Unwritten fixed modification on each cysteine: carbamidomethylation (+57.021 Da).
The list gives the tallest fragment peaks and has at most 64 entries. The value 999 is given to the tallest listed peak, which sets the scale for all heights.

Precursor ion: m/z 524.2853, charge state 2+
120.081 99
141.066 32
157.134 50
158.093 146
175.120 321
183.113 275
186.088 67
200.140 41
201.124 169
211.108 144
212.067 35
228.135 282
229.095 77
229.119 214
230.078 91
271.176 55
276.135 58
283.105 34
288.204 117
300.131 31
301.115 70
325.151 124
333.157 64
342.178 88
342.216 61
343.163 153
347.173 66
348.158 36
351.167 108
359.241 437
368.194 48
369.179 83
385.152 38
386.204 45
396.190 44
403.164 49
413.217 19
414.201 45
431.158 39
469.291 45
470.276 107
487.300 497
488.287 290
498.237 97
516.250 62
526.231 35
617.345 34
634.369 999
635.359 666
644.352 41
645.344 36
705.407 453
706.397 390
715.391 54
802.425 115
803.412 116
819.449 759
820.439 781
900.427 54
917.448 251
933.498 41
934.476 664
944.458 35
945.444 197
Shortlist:
1. LNN[+0.9840]AFQALR (confidence 95%)
Mods: deamidation on N3; Formula: C46H74N14O14; Calculated monoisotopic mass: 1046.5509 Da; Bond coverage: 8 of 8; Protein: Class A basic helix-loop-helix protein 15 (BHLHA15, Q7RTS1); Species: Homo sapiens
Interpreted peaks: 120.081 imm. F, 158.093 y(1)-NH3, 175.120 y(1), 200.140 a(2), 211.108 b(2)-NH3, 228.135 b(2), 230.078 internal NN[+0.9840], 271.176 y(2)-NH3, 276.135 internal FQ, 288.204 y(2), 301.115 internal NN[+0.9840]A, 325.151 b(3)-H2O, 342.216 y(3)-NH3, 343.163 b(3), 347.173 internal AFQ, 359.241 y(3), 386.204 a(4), 396.190 b(4)-H2O, 414.201 b(4), 469.291 y(4)-H2O, 470.276 y(4)-NH3, 487.300 y(4), 617.345 y(5)-NH3, 634.369 y(5), 705.407 y(6), 803.412 y(7)-NH3, 820.439 y(7), 917.448 y(8)-NH3, 934.476 y(8)

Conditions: Source organism: Homo sapiens. The protease used was trypsin. Peptide fragmentation: HCD.